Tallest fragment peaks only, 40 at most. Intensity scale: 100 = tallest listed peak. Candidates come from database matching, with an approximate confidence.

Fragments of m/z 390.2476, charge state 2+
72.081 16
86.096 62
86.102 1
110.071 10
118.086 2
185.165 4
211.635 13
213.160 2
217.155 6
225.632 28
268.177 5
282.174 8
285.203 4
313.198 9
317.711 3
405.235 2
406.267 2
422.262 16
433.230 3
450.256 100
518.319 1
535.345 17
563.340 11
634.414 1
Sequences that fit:
1) RGVHIVV (confidence 0.95)
Modifications: none
Formula: C35H62N12O8
Calculated monoisotopic mass: 778.4814 Da
Explained intensity: 91%
Bond coverage: 4 of 6
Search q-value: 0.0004
From protein: DEAD-box ATP-dependent RNA helicase 35 (RH35, Q9LU46)
Protein positions: 277-283
Residues the ladder does not order: R1-V3
Interpreted peaks:
immonium V 72.081
immonium L/I 86.096
immonium H 110.071
y1 118.086
internal IV-28 185.165
internal IV 213.160
y2 217.155
b4^2 225.632
b5^2 282.174
a3 285.203
b3 313.198
a4 422.262
b4-17 433.230
b4 450.256
a5 535.345
b5 563.340

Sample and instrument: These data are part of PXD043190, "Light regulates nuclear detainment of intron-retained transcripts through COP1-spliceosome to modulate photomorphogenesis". The analysed material came from Arabidopsis thaliana. Conditions of this sample: genotype: DCS2 overexpression (YFP tag); treatment: immunoprecipitation bait DCS2 (YFP tag). Digestion protease: trypsin. Fragmentation: HCD; instrument: Orbitrap Fusion.